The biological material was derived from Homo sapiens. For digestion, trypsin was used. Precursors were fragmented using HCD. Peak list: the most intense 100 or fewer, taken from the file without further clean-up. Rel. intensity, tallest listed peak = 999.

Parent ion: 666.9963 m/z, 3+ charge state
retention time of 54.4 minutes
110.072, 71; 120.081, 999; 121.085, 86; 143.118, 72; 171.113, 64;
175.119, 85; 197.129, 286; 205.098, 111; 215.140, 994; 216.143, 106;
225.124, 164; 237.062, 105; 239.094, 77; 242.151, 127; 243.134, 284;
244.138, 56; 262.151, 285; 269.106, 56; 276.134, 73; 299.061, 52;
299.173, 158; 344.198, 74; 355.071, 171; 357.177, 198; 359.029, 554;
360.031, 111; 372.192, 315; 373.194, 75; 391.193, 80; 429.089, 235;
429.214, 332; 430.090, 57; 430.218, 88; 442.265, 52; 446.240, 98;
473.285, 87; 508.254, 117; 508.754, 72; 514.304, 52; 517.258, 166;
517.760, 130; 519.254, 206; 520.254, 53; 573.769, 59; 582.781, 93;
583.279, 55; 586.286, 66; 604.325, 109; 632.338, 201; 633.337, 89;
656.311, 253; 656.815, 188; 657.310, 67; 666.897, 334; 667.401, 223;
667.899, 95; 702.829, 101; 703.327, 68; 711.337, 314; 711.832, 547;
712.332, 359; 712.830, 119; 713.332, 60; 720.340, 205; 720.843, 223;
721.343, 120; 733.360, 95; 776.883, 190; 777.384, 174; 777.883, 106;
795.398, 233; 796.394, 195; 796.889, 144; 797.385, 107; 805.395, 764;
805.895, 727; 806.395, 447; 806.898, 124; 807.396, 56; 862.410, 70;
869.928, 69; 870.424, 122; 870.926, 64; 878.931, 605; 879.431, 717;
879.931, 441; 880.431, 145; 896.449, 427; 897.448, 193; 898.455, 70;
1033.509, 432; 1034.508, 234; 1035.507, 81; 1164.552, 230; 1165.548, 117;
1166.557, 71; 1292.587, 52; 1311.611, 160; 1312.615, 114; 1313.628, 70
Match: ELFGLQFMHTYIQESR (confident, 99%)
Molecular formula: C91H135N23O26S | Calculated mass: 1997.9669 Da | Intensity explained: 78% | Protein match: Leucine-rich repeat-containing protein 39 (LRRC39, Q96DD0) | Location: 299-314 | Organism: Homo sapiens | Measured neutral mass: 1997.967 Da | Residues the ladder does not order: E1-L2
Labelled peaks: y1 (175.119) | y2 (262.151) | y3 (391.193) | y4 (519.254) | y5 (632.338) | y6 (795.398) | y7 (896.449) | y8 (1033.509) | y8^2+ (517.258) | y9 (1164.552) | y9^2+ (582.781) | y10 (1311.611) | y10^2+ (656.311) | y11^2+ (720.340) | y12^2+ (776.883) | y13^2+ (805.395) | y14^2+ (878.931) | y14^3+ (586.286) | b2 (243.134) | y7-NH3 (879.431) | y8-H2O^2+ (508.254) | y9-H2O^2+ (573.769) | y11-H2O^2+ (711.337) | y11-NH3^2+ (711.832) | y14-H2O^2+ (869.928) | y14-NH3^2+ (870.424) | b2-H2O (225.124) | b3-H2O (372.192) | b4-H2O (429.214) | a2 (215.140) | internal-GL-CO (143.118) | internal-GL (171.113) | internal-FG (205.098) | internal-LQ (242.151) | internal-MH (269.106) | internal-QF (276.134) | internal-GLQ (299.173) | internal-FGLQ (446.240) | imm H (110.072) | imm F (120.081) | imm F isotope (121.085) | a2 isotope (216.143) | b2 isotope (244.138) | b3-H2O isotope (373.194) | b4-H2O isotope (430.218) | y8-H2O^2+ isotope (508.754) | y8^2+ isotope (517.760) | y4 isotope (520.254) | y9^2+ isotope (583.279) | y5 isotope (633.337) | y10^2+ isotope (656.815) | y10^2+ 2nd isotope (657.310) | y11-NH3^2+ isotope (712.332) | y11-NH3^2+ 2nd isotope (712.830) | y11-NH3^2+ 3rd isotope (713.332) | y11^2+ isotope (720.843) | y11^2+ 2nd isotope (721.343) | y12^2+ isotope (777.384) | y12^2+ 2nd isotope (777.883) | y13^2+ isotope (805.895) | y13^2+ 2nd isotope (806.395) | y13^2+ 3rd isotope (806.898) | y14-NH3^2+ isotope (870.926) | y7-NH3 isotope (880.431) | y7 isotope (897.448) | y7 2nd isotope (898.455) | y8 isotope (1034.508) | y8 2nd isotope (1035.507) | y9 isotope (1165.548) | y9 2nd isotope (1166.557) | y10 isotope (1312.615) | y10 2nd isotope (1313.628)